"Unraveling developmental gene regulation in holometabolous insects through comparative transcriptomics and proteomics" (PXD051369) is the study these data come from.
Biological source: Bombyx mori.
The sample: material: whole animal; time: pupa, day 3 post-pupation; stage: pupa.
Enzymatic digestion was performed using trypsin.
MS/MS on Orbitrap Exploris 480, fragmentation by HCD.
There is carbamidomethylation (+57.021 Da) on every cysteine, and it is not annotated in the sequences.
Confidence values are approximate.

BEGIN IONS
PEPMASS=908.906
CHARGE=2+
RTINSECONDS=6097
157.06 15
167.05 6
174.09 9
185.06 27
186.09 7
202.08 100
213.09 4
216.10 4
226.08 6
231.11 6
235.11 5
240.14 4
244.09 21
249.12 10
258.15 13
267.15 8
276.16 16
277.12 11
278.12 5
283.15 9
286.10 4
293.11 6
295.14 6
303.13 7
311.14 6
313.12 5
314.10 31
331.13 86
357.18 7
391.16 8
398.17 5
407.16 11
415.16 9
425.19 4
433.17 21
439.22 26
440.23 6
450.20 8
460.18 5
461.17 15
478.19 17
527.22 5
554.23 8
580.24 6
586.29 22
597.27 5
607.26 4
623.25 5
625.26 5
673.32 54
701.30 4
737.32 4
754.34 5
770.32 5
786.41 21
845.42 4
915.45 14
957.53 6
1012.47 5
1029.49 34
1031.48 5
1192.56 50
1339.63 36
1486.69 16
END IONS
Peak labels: y2+ +EK at 276.16, y3+ +Y at 439.22, y4+ +F at 586.29, y5+ +S at 673.32, y6+ +I at 786.41, y7+ +E at 915.45, y8+ +N at 1029.49, y9+ +Y at 1192.56, y10+ +F at 1339.63, y11+ +F at 1486.69, b2+ +SN at 202.08, b3+ +E at 331.13, b4+ +F at 478.19, b5+ +F at 625.26, y2-H2O+ at 258.15, y8-NH3+ at 1012.47, b2-NH3+ at 185.06, b3-H2O+ at 313.12, b3-NH3+ at 314.10, b4-H2O+ at 460.18, b4-NH3+ at 461.17, b6-H2O+ at 770.32, a2+ at 174.09, a3+ at 303.13, a4+ at 450.20, a5+ at 597.27, int NE-CO at 216.10, int NE-H2O at 226.08, int SF at 235.11, int NE at 244.09, int EF-CO at 249.12, int FF-CO at 267.15, int EF at 277.12, int YN at 278.12, int FY-CO at 283.15, int YE at 293.11, int FF at 295.14, int FY at 311.14, int NEI at 357.18, int NEF at 391.16, int SFY at 398.17, int YNE at 407.16, int SFYE at 527.22, int FYNE at 554.23
ID: SNEFFYNEISFYEK, confident, 99%
Elemental formula: C86H113N17O27; Bonds covered: 11 of 13; Protein match: CHK kinase-like domain-containing protein (101744771, A0A8R2DNN7); Protein positions: 98-111; Organism: Bombyx mori; Neutral mass: 1815.797 Da; Residues the ladder does not order: S1-N2, E13-K14